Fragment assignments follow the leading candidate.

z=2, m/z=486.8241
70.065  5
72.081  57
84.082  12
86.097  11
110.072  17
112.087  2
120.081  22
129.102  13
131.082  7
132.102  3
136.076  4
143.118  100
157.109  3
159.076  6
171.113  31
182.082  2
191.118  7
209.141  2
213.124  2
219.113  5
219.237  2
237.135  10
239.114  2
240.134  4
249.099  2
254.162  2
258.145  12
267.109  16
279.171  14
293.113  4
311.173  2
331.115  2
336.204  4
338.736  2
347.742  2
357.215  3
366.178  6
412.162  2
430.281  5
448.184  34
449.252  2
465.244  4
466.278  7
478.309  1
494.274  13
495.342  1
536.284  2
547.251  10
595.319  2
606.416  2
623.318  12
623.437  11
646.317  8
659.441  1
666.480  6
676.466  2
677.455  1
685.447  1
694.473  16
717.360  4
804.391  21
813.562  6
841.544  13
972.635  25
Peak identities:
ion	m/z
prec	972.635
imm(F)	120.081
b6	694.473
y2	279.171
b7	841.544
imm(K-NH3)	84.082
b5	623.437
imm(L/I)	86.097
b2-NH3	237.135
a6	666.480
imm(P)	70.065
y1	132.102
b6++	347.742
b6-H2O	676.466
b6-H2O++	338.736
b2	254.162
b5-NH3	606.416
imm(R-NH3)	112.087
y4	478.309
b4	495.342
Candidate peptides:
#1 RPKLKAFL (99%)
Elemental formula: C47H81N13O9
Monoisotopic mass: 971.6280 Da
Backbone bonds with an ion: 5 of 7
Protein: Glutathione S-transferase P (GSTP1, P09211)
Location: 187-194
Observed mass: 971.634 Da
Residues whose order the peaks leave open: R1-P2, K3-L4
Probably mixed in: AVSAVVHEY (2+), giving b2 171.113, y1 182.082, b3 258.145, y3 448.184, y4 547.251, y5 646.317, y6 717.360, y7 804.391

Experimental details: Source organism: Homo sapiens. Recorded for this sample: extract: MHC class I immunoprecipitated peptides. No digest: the peptides were measured without adding a protease. Acquired on orbitrap.